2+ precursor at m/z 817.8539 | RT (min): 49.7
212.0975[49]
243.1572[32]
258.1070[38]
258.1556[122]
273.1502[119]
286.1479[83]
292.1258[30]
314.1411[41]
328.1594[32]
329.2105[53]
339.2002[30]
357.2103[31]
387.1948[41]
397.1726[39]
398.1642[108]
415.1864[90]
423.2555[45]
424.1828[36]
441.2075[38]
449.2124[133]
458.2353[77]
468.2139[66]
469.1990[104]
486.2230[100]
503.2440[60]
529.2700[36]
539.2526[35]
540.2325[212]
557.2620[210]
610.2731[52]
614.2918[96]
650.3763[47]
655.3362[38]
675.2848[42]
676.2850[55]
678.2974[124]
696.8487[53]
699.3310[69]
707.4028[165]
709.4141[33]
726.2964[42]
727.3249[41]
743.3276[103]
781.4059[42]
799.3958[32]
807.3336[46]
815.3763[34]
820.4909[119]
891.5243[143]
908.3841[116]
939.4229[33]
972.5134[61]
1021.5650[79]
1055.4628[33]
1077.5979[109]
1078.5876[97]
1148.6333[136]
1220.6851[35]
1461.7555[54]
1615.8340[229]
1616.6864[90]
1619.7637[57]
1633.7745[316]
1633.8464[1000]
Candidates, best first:
1. WVYMFTEGNANM(ox)R, highly likely, 90%
Modifications: oxidation on M12
Formula: C72H103N19O21S2
Calculated monoisotopic mass: 1633.7017 Da
Error: -5.2 ppm
Matched intensity: 13%
Backbone bonds with an ion: 6 of 12
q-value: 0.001
Residues the ladder does not order: W1-V2, G8-R13
Marked peaks:
mz,ion
449.2124,b3
678.2974,y6
258.1556,a2
908.3841,y8
699.3310,a5
807.3336,y7
675.2848,y11++
727.3249,b5
939.4229,b7-H2O
1055.4628,y9

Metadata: Proteolytic enzyme: trypsin.